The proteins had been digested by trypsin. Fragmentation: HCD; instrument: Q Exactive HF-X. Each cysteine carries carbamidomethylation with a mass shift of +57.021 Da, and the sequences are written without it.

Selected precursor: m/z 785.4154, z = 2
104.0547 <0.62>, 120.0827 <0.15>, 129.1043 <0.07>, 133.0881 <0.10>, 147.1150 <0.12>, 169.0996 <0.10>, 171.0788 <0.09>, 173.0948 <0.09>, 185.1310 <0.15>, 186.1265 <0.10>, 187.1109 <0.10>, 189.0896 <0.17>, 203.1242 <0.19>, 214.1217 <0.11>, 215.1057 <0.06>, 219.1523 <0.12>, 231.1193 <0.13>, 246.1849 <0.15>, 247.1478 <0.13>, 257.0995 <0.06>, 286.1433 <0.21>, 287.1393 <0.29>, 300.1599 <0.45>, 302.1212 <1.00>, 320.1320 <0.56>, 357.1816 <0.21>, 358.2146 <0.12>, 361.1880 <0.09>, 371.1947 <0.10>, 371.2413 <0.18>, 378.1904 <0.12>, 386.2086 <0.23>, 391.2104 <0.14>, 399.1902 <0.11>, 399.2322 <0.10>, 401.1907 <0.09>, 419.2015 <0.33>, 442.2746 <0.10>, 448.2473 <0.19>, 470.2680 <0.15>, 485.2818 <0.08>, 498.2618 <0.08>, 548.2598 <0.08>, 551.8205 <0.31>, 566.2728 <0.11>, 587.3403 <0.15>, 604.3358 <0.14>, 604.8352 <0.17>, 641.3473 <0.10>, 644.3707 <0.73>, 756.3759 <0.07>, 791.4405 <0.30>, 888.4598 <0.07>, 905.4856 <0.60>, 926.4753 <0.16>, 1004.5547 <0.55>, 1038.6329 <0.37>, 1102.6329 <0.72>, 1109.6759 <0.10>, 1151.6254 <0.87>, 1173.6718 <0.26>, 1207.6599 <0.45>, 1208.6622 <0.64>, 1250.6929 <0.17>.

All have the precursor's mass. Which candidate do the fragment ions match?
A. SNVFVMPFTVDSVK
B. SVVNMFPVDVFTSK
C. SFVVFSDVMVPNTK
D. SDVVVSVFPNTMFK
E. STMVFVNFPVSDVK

The answer is E, STMVFVNFPVSDVK.

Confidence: very high
Matched peaks: Imm-M 104.0547 | Imm-F 120.0827 | y1-18 129.1043 | y1 147.1150 | int(VS-18) 169.0996 | b2-18 171.0788 | int(VN-28) 186.1265 | int(VS) 187.1109 | b2 189.0896 | int(MV-28) 203.1242 | int(VN) 214.1217 | int(DV) 215.1057 | int(VF-28) 219.1523 | int(MV) 231.1193 | y2 246.1849 | int(VF) 247.1478 | b3-18 302.1212 | b3 320.1320 | int(MVF) 378.1904 | int(PVSD) 399.1902 | b4-18 401.1907 | b4 419.2015 | y4 448.2473 | int(PVSDV) 498.2618 | b5-18 548.2598 | b5 566.2728 | y6 644.3707 | y7 791.4405 | y8-17 888.4598 | y8 905.4856 | y9 1004.5547 | y10 1151.6254 | y11 1250.6929